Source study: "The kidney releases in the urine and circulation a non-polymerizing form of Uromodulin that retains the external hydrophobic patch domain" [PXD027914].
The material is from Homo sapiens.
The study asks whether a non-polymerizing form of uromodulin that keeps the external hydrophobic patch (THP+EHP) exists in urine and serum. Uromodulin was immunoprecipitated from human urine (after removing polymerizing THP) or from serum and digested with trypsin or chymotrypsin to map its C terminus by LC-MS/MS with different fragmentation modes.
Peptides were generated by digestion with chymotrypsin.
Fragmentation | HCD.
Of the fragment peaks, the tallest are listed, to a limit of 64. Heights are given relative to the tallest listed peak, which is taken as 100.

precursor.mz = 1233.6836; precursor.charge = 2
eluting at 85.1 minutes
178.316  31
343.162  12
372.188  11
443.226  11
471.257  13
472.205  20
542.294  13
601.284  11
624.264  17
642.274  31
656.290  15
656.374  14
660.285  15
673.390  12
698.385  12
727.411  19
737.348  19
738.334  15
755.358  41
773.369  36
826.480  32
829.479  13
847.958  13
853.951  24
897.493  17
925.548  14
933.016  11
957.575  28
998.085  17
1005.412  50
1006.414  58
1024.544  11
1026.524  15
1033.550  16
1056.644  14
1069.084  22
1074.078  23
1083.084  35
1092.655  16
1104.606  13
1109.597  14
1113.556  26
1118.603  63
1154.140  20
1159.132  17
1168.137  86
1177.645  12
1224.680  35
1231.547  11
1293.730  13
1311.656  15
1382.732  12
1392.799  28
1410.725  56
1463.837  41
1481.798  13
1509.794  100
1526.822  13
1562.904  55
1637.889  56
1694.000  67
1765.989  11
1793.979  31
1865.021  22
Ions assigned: 673.390 -> y8; 829.479 -> y10 +GV; 957.575 -> y11 +K; 1056.644 -> y12 +V; 1694.000 -> y18; 998.085 -> y21++ +STI; 343.162 -> b3 +VNE; 472.205 -> b4 +E; 660.285 -> b6 +ST; 773.369 -> b7 +I; 1026.524 -> b9 +PR; 1113.556 -> b10 +S; 1311.656 -> b12 +PT; 1410.725 -> b13 +V; 1509.794 -> b14 +V; 1637.889 -> b15 +K; 847.958 -> b16++ +G; 1793.979 -> b17 +V; 897.493 -> b17++; 1865.021 -> b18 +A; 933.016 -> b18++; 1033.550 -> b21++ +GGS; 1083.084 -> b22++ +V; 1118.603 -> b23++ +A; 1168.137 -> b24++ +V; 642.274 -> b6-H2O; 755.358 -> b7-H2O; 1024.544 -> b21-H2O++; 1074.078 -> b22-H2O++; 1109.597 -> b23-H2O++; 1159.132 -> b24-H2O++; 1382.732 -> a13; 1481.798 -> a14; 1765.989 -> a17; 1224.680 -> parent-H2O++
Match: VNEESTIPRSPTVVKGVAGGSVAVL [almost certain]
Monoisotopic mass: 2465.3490 Da
Precursor error: +1.5 ppm
Explained intensity: 62%
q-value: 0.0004
From protein: Polymeric immunoglobulin receptor (PIGR, P01833)
Protein positions: 346-370
Taxon: Homo sapiens
Order not fixed by the main ion series: V1-E3, S5-T6, P8-R9, P11-T12, G19-S21